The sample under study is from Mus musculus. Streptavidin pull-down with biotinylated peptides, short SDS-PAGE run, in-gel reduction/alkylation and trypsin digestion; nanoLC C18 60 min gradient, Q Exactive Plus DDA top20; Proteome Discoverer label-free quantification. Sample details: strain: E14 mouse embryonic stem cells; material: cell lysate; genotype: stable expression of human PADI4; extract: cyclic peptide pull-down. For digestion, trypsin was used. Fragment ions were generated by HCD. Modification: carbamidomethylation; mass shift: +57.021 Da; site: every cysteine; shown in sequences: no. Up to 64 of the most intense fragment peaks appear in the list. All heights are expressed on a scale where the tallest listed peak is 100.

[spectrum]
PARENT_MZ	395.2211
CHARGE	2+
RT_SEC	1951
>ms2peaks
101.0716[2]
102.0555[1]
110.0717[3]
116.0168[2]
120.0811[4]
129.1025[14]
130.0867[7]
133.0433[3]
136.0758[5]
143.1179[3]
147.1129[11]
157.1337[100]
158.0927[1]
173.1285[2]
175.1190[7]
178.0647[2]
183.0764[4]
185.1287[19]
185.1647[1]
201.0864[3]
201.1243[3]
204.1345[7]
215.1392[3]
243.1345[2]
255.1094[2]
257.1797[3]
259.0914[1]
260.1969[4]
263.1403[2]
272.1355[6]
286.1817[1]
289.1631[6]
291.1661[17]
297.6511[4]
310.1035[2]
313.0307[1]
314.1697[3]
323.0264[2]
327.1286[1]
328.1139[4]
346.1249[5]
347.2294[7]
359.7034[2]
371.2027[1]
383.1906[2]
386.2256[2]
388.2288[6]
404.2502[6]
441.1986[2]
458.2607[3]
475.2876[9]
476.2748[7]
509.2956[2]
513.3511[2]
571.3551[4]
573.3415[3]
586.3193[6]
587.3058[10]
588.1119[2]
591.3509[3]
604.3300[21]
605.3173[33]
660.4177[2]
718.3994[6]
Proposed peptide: ALEESLK (confidence 99%)
Modifications: none
Monoisotopic mass: 788.4280 Da
Bonds covered: 6 of 6
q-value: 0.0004
Precursor neutral mass: 788.428 Da
Residues whose order the peaks leave open: none
Fragment annotation: immonium E at 102.0555; y1-H2O at 129.1025; y1-NH3 at 130.0867; y1 at 147.1129; a2 at 157.1337; int SL-CO at 173.1285; b2 at 185.1287; int SL at 201.1243; int LE-CO at 215.1392; int LE at 243.1345; int EE at 259.0914; y2 at 260.1969; b3 at 314.1697; int EES-H2O at 328.1139; int EES at 346.1249; y3 at 347.2294; y6(2+) at 359.7034; y4-H2O at 458.2607; y4 at 476.2748; y5-H2O at 587.3058; y5 at 605.3173; y6 at 718.3994